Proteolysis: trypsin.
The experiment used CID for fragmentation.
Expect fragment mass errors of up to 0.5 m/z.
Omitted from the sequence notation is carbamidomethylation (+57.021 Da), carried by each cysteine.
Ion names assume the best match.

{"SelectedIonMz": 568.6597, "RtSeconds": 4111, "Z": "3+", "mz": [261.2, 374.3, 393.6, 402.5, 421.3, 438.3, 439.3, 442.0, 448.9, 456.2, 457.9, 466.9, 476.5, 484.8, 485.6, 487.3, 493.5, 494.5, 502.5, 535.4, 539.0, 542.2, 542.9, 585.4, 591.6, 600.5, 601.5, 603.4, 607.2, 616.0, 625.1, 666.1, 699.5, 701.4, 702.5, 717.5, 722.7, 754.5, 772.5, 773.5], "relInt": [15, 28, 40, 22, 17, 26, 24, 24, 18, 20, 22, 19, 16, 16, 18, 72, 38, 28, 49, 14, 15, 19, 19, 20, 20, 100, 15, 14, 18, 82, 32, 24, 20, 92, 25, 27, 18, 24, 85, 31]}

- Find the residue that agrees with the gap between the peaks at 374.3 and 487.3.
  A residue mass of 113.1, that of leucine or isoleucine (L/I), matches the observed gap of 113.0.

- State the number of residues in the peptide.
  The peptide is 16 residues long.

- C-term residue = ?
  Lysine (K).

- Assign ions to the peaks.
  261.2 -> y(3) | 374.3 -> y(4) | 487.3 -> y(5) | 600.5 -> y(6) | 701.4 -> y(7) | 772.5 -> y(8) | 625.1 -> y(12)++ | 456.2 -> b(4) | 603.4 -> b(5) | 717.5 -> b(6) | 466.9 -> b(8)++ | 502.5 -> b(9)++ | 666.1 -> b(12)++ | 722.7 -> b(13)++ | 585.4 -> b(5)-H2O | 457.9 -> b(8)-H2O++ | 493.5 -> b(9)-H2O++ | 601.5 -> y(6) isotope | 702.5 -> y(7) isotope | 773.5 -> y(8) isotope

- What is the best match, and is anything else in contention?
  QLTIFNSQATIIIGGK (very high)

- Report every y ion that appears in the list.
  y3, y4, y5, y6, y7, y8 and y12.

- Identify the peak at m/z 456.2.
  m/z 456.2 is assigned as b(4), that is, the first 4 residues (QLTI), charge 1+.

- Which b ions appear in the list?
  b4, b5, b6, b8, b9, b12 and b13.